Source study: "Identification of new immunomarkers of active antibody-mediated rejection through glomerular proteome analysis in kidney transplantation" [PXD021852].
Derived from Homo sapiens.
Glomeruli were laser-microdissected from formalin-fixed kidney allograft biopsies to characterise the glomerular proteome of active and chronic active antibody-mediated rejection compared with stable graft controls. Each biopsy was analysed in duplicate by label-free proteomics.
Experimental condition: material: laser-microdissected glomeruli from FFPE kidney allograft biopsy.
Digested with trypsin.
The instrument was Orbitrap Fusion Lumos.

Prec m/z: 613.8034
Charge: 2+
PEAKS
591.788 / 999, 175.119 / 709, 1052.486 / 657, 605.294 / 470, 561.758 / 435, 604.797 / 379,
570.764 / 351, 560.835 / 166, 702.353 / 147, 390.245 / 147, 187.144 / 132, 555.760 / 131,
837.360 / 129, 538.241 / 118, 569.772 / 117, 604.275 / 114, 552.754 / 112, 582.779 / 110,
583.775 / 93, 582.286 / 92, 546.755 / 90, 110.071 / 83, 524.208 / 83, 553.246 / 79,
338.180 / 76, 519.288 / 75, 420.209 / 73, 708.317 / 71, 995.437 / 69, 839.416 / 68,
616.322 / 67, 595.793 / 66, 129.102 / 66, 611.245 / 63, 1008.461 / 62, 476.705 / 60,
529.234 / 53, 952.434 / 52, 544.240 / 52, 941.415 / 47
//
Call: unassigned